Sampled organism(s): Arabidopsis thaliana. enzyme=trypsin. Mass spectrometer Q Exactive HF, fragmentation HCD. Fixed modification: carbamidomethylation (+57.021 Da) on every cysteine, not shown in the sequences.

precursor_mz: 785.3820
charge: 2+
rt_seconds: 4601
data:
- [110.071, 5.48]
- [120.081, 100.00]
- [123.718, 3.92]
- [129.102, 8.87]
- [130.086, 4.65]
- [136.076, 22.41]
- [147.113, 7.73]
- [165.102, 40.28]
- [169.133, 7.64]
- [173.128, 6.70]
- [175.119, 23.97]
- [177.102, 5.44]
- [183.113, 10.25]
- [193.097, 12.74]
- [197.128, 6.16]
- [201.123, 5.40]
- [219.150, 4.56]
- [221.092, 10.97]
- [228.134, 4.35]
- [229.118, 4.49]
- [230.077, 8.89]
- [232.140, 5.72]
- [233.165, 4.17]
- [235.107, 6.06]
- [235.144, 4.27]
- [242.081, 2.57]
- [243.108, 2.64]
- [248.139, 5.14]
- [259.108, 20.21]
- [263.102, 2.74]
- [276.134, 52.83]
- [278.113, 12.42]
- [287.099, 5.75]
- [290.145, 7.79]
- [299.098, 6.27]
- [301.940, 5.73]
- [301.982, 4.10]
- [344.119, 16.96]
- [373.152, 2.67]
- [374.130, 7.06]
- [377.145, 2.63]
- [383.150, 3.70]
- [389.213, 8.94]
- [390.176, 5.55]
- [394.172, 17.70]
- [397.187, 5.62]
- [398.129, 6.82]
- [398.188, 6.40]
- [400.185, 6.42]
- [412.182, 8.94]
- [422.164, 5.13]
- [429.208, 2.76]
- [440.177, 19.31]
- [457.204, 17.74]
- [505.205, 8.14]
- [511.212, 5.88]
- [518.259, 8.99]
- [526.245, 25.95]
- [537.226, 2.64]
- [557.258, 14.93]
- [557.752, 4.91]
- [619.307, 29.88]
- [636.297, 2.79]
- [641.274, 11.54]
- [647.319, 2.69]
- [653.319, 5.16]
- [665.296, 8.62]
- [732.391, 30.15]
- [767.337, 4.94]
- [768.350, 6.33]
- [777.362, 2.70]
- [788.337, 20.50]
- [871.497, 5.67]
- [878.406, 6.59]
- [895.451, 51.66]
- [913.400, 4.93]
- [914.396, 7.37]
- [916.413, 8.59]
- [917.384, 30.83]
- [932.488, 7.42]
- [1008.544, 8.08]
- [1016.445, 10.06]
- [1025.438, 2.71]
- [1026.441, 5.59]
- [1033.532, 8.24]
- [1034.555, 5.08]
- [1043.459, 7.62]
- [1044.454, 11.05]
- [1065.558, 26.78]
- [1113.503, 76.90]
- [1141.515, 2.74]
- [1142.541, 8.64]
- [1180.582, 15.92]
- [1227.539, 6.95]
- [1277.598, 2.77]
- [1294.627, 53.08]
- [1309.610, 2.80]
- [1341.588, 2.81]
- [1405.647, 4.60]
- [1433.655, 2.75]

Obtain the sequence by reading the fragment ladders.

Precursor m/z 785.3820, charge 2+, neutral mass 1568.749 Da.

Reading the y ions from the C-terminus, with water plus a proton (19.018) as the start:
y1 175.119: +156.101 = R
y2 290.145: +115.026 = D
y3 389.213: +99.068 = V
y4 518.259: +129.046 = E
y5 619.307: +101.048 = T
y6 732.391: +113.084 = L/I
y7 895.451: +163.060 = Y
y8 1008.544: +113.093 = L/I
y9 1065.558: +57.014 = G
y10 1180.582: +115.024 = D
y11 1294.627: +114.045 = N
The gap from the last y ion to the whole peptide (MH+) is 275.13, which corresponds to a gap that fits F + Q, or K + M(+15.99) (order open)

b series from the N-terminal end, starting value H+ (1.007):
b2 276.134: +275.127 = a gap that fits F + Q, or K + M(+15.99) (order open)
b3 390.176: +114.042 = N
b4 505.205: +115.029 = D

Sequence with mass gaps: [gap 275.127]NDGLYLTEVDR. Read L as L or I.

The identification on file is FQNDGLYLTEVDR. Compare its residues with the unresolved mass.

FQ accounts for the 275.127 gap (calc. 275.127).
Whole peptide: calculated 1568.747 Da, measured 1568.749.

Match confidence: 0.99
Peak labels: 120.081 imm(F), 136.076 imm(Y), 175.119 y1, 201.123 EV-CO internal, 229.118 EV internal, 230.077 ND internal, 243.108 QN internal, 248.139 a2, 259.108 b2-NH3, 276.134 b2, 287.099 NDG internal, 290.145 y2, 373.152 b3-NH3, 389.213 y3, 390.176 b3, 400.185 NDGL internal, 505.205 b4, 518.259 y4, 619.307 y5, 732.391 y6, 895.451 y7, 1008.544 y8, 1065.558 y9, 1180.582 y10, 1277.598 y11-NH3, 1294.627 y11, 1405.647 y12-NH3